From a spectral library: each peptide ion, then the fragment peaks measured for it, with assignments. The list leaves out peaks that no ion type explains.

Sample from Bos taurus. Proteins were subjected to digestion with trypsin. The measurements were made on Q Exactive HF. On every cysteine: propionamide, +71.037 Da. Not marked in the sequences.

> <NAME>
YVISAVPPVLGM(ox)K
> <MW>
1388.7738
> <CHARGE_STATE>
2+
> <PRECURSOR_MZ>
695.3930
136.076 / 22 immonium Y,
147.113 / 1 y(1)+,
173.128 / 2 internal IS-CO,
183.113 / 2 internal IS-H2O,
201.123 / 5 internal IS,
235.144 / 52 a(2)+,
254.150 / 13 internal ISA-H2O,
258.145 / 3 internal SAV,
263.139 / 51 b(2)+,
272.160 / 8 internal ISA,
294.181 / 3 internal VPP,
300.193 / 2 internal VIS,
351.169 / 3 y(3)+,
371.229 / 5 internal VISA,
376.225 / 5 b(3)+,
379.219 / 6 y(7)++,
400.255 / 3 y(4)-CH4SO+,
407.267 / 5 internal PPVL,
445.244 / 5 b(4)-H2O+,
463.254 / 3 b(4)+,
464.250 / 6 y(4)+,
506.297 / 2 a(5)+,
516.281 / 7 b(5)-H2O+,
534.291 / 7 b(5)+,
596.374 / 3 y(6)-CH4SO+,
633.363 / 2 b(6)+,
660.373 / 5 y(6)+,
693.429 / 46 y(7)-CH4SO+,
757.426 / 100 y(7)+,
792.494 / 9 y(8)-CH4SO+,
856.493 / 14 y(8)+,
863.533 / 3 y(9)-CH4SO+,
927.532 / 5 y(9)+,
950.568 / 9 y(10)-CH4SO+,
1014.564 / 14 y(10)+,
1063.651 / 4 y(11)-CH4SO+,
1127.650 / 7 y(11)+
//
Estimated confidence: firm

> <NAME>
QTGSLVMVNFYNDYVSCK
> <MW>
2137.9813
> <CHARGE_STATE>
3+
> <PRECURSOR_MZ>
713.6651
147.113 / 32 y(1)+,
183.113 / 19 internal SL-H2O,
201.124 / 13 internal SL,
213.087 / 15 b(2)-NH3+,
214.118 / 24 internal VN,
230.114 / 13 b(2)+,
234.123 / 20 internal NF-CO,
262.118 / 13 internal NF,
321.159 / 39 y(2)+,
393.141 / 21 internal YND,
408.190 / 100 y(3)+,
470.229 / 16 b(5)-NH3+,
507.260 / 36 y(4)+,
568.311 / 30 b(6)-H2O+,
569.299 / 30 b(6)-NH3+,
586.320 / 28 b(6)+,
670.315 / 41 y(5)+,
699.348 / 33 b(7)-H2O+,
700.338 / 26 b(7)-NH3+,
717.358 / 34 b(7)+,
785.349 / 36 y(6)+,
899.391 / 88 y(7)+,
912.459 / 14 b(9)-H2O+,
913.459 / 16 b(9)-H2O+ iso1,
930.467 / 17 b(9)+,
1062.457 / 79 y(8)+,
1209.522 / 21 y(9)+,
1323.570 / 21 y(10)+
//
Estimated confidence: firm

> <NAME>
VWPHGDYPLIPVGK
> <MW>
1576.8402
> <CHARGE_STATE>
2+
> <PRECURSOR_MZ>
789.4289
110.072 / 4 immonium H,
129.102 / 11 y(1)-H2O+,
136.076 / 4 immonium Y,
147.113 / 11 y(1)+,
169.134 / 6 internal PV-CO,
186.124 / 7 y(2)-H2O+,
197.128 / 5 internal PV,
204.134 / 35 y(2)+,
207.124 / 7 internal PH-CO,
235.119 / 31 internal PH,
254.150 / 4 internal PVG,
258.160 / 9 a(2)+,
286.154 / 15 b(2)+,
303.202 / 4 y(3)+,
382.245 / 7 y(4)-H2O+,
400.255 / 100 y(4)+,
407.167 / 7 internal PHGD,
513.337 / 4 y(5)+,
570.233 / 10 internal PHGDY,
598.326 / 26 y(11)++,
637.849 / 20 y(12)-H2O++,
646.851 / 35 y(12)++,
723.473 / 9 y(7)+,
855.373 / 6 b(7)+,
886.535 / 7 y(8)+,
1058.583 / 21 y(10)+,
1065.512 / 7 b(9)+,
1178.602 / 14 b(10)+,
1195.658 / 6 y(11)+,
1292.704 / 10 y(12)+
//
Estimated confidence: firm

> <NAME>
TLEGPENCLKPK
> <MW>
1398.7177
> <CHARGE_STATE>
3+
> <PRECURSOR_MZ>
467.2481
102.055 / 9 immonium E,
129.102 / 36 y(1)-H2O+,
130.086 / 11 y(1)-NH3+,
147.112 / 27 y(1)+,
187.144 / 100 a(2)+,
215.139 / 17 b(2)+,
226.154 / 7 y(2)-H2O+,
244.165 / 48 y(2)+,
500.269 / 9 y(8)++,
528.776 / 24 y(9)++,
584.294 / 13 y(10)-H2O++,
773.434 / 6 y(6)+
//
Estimated confidence: firm

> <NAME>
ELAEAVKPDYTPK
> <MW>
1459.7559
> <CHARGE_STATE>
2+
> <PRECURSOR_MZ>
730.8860
101.107 / 6 immonium K,
102.055 / 8 a(1)+,
129.102 / 31 y(1)-H2O+,
147.112 / 8 y(1)+,
185.127 / 6 internal LA,
201.087 / 28 internal AE,
215.139 / 58 a(2)+,
225.124 / 9 b(2)-H2O+,
226.155 / 20 y(2)-H2O+,
228.171 / 6 internal VK,
243.133 / 26 b(2)+,
244.166 / 100 y(2)+,
272.122 / 24 internal AEA,
296.161 / 16 b(3)-H2O+,
314.170 / 18 b(3)+,
345.212 / 7 y(3)+,
371.195 / 9 internal AEAV,
425.203 / 15 b(4)-H2O+,
443.215 / 12 b(4)+,
477.199 / 13 internal PDYT,
490.265 / 16 y(4)-H2O+,
496.239 / 16 b(5)-H2O+,
508.276 / 18 y(4)+,
509.781 / 8 y(9)++,
514.251 / 13 b(5)+,
605.294 / 31 y(5)-H2O+,
609.823 / 30 y(11)++,
613.319 / 11 b(6)+,
702.343 / 8 y(6)-H2O+,
720.354 / 68 y(6)+,
721.882 / 28 precursor-H2O++,
848.450 / 41 y(7)+,
947.511 / 26 y(8)+,
953.494 / 9 b(9)+,
1018.550 / 26 y(9)+,
1147.602 / 16 y(10)+,
1217.594 / 12 b(11)+,
1218.622 / 28 y(11)+
//
Estimated confidence: firm

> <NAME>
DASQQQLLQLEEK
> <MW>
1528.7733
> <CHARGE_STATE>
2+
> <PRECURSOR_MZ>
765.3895
129.102 / 34 y(1)-H2O+,
130.086 / 19 y(1)-NH3+,
147.113 / 37 y(1)+,
159.076 / 51 a(2)+,
187.071 / 83 b(2)+,
256.092 / 33 b(3)-H2O+,
258.142 / 35 y(2)-H2O+,
274.102 / 21 b(3)+,
276.154 / 41 y(2)+,
384.151 / 32 b(4)-H2O+,
387.188 / 39 y(3)-H2O+,
405.194 / 35 y(3)+,
518.279 / 77 y(4)+,
530.224 / 20 b(5)+,
619.842 / 22 y(10)-H2O++,
628.328 / 20 y(5)-H2O+,
629.314 / 34 y(5)-NH3+,
646.342 / 79 y(5)+,
759.427 / 100 y(6)+,
872.508 / 81 y(7)+,
983.543 / 36 y(8)-NH3+,
1000.565 / 60 y(8)+,
1111.585 / 42 y(9)-NH3+,
1128.622 / 58 y(9)+
//
Estimated confidence: good